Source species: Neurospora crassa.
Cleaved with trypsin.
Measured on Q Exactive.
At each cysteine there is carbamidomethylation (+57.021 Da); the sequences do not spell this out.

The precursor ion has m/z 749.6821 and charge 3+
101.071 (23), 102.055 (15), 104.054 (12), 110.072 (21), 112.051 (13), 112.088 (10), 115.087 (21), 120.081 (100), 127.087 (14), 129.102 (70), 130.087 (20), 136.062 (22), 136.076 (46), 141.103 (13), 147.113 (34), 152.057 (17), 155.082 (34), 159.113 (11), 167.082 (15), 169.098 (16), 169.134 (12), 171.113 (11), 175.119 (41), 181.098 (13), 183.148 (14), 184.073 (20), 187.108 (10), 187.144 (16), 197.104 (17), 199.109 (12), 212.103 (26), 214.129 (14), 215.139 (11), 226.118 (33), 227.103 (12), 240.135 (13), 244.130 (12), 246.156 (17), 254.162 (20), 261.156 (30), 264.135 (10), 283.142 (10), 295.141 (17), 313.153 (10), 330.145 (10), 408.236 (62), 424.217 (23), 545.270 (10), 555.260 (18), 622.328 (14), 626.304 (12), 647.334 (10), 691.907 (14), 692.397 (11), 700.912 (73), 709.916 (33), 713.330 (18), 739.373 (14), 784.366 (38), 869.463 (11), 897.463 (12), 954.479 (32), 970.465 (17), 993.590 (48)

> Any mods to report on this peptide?
Yes, this peptide carries phosphorylation on S5.

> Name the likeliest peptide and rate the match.
1. GRPLS[Phospho]EQFGPGASVASAMYNK (very high, 99%)

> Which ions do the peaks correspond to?
Imm-Q (101.071), Imm-E (102.055), Imm-M (104.054), Imm-R-NH3 (112.088), Imm-F (120.081), y1-H2O+ (129.102), y1-NH3+ (130.087), Imm-Y (136.076), y1+ (147.113), b2-NH3+ (197.104), int GPG (212.103), b2+ (214.129), int PGA (226.118), y2-NH3+ (244.130), y2+ (261.156), int GPGA (283.142), int PGAS (313.153), y3+ (424.217), y4+ (555.260), b6-H3PO4+ (622.328), y6+ (713.330), y7+ (784.366), b8-H3PO4+ (897.463), b9-H3PO4+ (954.479), y9+ (970.465)

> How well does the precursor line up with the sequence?
Calculated m/z: 749.6803; error: +2.4 ppm.